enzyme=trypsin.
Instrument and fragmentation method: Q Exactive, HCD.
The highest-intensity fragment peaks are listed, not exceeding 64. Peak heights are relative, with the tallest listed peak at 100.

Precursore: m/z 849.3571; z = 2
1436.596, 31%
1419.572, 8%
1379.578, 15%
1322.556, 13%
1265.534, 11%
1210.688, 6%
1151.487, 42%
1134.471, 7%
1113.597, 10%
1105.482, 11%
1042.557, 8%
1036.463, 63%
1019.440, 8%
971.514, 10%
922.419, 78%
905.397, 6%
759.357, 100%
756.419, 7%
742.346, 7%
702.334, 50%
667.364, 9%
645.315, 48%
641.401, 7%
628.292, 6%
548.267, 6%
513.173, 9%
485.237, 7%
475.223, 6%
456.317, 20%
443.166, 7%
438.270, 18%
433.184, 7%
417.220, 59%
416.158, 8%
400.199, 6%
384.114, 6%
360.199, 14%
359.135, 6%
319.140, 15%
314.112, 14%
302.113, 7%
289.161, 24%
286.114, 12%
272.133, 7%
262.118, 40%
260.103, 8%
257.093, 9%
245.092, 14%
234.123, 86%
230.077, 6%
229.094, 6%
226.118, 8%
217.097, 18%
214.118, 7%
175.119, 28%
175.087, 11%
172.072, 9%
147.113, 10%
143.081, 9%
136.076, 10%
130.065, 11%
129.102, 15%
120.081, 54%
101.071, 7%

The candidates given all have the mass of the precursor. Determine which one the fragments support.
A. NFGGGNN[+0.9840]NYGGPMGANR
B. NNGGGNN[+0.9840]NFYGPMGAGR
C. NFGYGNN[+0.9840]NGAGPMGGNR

(A)

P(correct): 98%
Labelled peaks:
120.081: immonium F
136.076: immonium Y
172.072: internal GN
175.119: y1
229.094: internal GGN
230.077: internal NN[+0.9840]
234.123: a2
245.092: b2-NH3
262.118: b2
272.133: y2-NH3
286.114: internal GGGN
289.161: y2
302.113: b3-NH3
319.140: b3
359.135: b4-NH3
360.199: y3
416.158: b5-NH3
417.220: y4
433.184: b5
628.292: y6-NH3
645.315: y6
702.334: y7
759.357: y8
905.397: y9-NH3
922.419: y9
1019.440: y10-NH3
1036.463: y10
1134.471: y11-NH3
1151.487: y11
1265.534: y12
1322.556: y13
1379.578: y14
1419.572: y15-NH3
1436.596: y15